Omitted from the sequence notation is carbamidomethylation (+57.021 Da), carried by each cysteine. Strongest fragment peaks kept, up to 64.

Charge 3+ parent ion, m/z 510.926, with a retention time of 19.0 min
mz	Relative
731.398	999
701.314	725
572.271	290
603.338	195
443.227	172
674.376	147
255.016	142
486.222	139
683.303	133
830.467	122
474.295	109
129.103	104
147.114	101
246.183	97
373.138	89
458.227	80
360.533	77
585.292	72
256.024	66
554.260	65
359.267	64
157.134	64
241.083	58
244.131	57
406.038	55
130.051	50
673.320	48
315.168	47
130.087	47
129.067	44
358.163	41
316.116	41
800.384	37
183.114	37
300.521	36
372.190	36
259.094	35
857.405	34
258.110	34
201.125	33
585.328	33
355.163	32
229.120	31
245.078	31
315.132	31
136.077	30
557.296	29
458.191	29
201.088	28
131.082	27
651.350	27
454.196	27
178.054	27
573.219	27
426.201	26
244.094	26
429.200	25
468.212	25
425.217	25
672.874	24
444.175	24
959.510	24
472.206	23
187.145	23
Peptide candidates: {"KDAGAEEVGAEDLVK": "secure"}
Theoretical neutral mass: 1529.7573 Da | Backbone bonds with an ion: 13 of 14 | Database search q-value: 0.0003 | Neutral mass: 1529.756 Da | Order not shown by the fragments: K1-D2
Fragment annotation: y1 147.11; y2 246.18; y3 359.27; y4 474.30; y5 603.34; y6 674.38; y7 731.40; y8 830.47; y9 959.51; b2 244.13; b3 315.17; b4 372.19; b5 443.23; b6 572.27; b7 701.31; b8 800.38; b9 857.41; y1-H2O 129.10; y1-NH3 130.09; y5-H2O 585.33; b4-NH3 355.16; b5-H2O 425.22; b5-NH3 426.20; b6-H2O 554.26; b7-H2O 683.30; a7 673.32; internal-AG 129.07; internal-AE 201.09; internal-EV-CO 201.13; internal-EV 229.12; internal-EE-H2O 241.08; internal-DAG 244.09; internal-ED 245.08; internal-GAE 258.11; internal-EE 259.09; internal-DAGA 315.13; internal-AED 316.12; internal-EEV 358.16; internal-GAED 373.14; internal-AEEV 429.20

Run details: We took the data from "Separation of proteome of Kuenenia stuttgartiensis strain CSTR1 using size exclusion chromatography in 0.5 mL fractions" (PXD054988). Taxonomy: Candidatus Kuenenia stuttgartensis. Recorded for this sample: run type: fraction series; strain: CSTR1; material: cell extract; extract: size exclusion fraction F4 (0.5 mL); fraction: F4. The enzyme used for digestion was trypsin. Acquisition details: instrument Orbitrap Fusion, fragmentation HCD.